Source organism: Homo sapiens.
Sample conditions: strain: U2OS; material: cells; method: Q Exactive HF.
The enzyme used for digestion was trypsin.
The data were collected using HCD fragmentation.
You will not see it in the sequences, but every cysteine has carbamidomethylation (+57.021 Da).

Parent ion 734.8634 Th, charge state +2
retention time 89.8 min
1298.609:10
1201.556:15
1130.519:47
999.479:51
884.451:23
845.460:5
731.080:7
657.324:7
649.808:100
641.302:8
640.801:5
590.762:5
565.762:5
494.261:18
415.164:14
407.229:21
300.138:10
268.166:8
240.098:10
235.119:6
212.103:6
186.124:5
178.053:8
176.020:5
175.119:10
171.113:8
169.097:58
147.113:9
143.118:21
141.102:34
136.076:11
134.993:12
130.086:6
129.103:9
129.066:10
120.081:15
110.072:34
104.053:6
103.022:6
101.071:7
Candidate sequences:
1) GLPAMN[Deamidated]NLYSPYK | 98%
Modified residues: deamidation on N6; Elemental formula: C67H101N15O20S; Calculated monoisotopic mass: 1467.7068 Da; Precursor error: +3.7 ppm; Bonds covered: 9 of 12; Organism: Homo sapiens; Observed mass: 1467.712 Da
Interpreted peaks: 104.053 is Imm-M | 129.103 is y1-H2O | 130.086 is y1-NH3 | 136.076 is Imm-Y | 141.102 is internal-PA-CO | 143.118 is a2 | 147.113 is y1 | 169.097 is internal-PA | 171.113 is b2 | 268.166 is b3 | 300.138 is internal-PAM | 407.229 is y3 | 415.164 is internal-PAMN[Deamidated] | 494.261 is y4 | 565.762 is y9^2 | 640.801 is y11-H2O^2 | 641.302 is y11-H2O^2 iso1 | 649.808 is y11^2 | 657.324 is y5 | 884.451 is y7 | 999.479 is y8 | 1130.519 is y9 | 1201.556 is y10 | 1298.609 is y11